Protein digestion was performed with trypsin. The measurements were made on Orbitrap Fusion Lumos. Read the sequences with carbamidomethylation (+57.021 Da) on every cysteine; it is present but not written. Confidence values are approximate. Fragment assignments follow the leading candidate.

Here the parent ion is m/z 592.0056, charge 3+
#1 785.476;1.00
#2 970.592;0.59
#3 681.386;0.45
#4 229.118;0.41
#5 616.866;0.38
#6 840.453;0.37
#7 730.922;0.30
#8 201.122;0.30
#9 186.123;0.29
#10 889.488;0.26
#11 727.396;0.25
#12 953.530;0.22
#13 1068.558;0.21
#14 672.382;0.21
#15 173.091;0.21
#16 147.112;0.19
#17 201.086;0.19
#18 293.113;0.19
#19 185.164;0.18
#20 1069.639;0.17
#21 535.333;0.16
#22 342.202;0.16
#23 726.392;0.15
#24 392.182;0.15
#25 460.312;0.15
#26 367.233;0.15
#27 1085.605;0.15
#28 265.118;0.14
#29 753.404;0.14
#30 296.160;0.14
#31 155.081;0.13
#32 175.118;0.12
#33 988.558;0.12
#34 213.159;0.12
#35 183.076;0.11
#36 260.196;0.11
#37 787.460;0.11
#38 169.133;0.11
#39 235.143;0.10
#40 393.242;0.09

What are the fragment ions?
y1 147.112 | y2 260.196 | y4 460.312 | y7 785.476 | y7 2+ 393.242 | y9 970.592 | y10 2+ 535.333 | y11 2+ 616.866 | y12 2+ 681.386 | y13 2+ 730.922 | y14 2+ 787.460 | b2 201.086 | y12-H2O 2+ 672.382 | b2-H2O 183.076 | b3-H2O 296.160 | a2 173.091 | int(LV-CO) 185.164 | int(GK) 186.123 | int(SL) 201.122 | int(LV) 213.159 | int(VE) 229.118 | int(EY-CO) 265.118 | int(EY) 293.113 | int(LVE) 342.202 | int(VEY) 392.182

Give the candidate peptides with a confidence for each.
EALVEYVGKPLDSLLK 99%

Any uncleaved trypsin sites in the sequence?
No site was missed.

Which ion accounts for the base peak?
m/z: 785.476 | Ion: y7 | Description: the last 7 residues (PLDSLLK), charge 1+

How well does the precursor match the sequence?
The calculated m/z comes out at 592.0047, for an error of +1.4 ppm.

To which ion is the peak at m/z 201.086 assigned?
Peak m/z 201.086 -> b2: the first 2 residues (EA), charge 1+.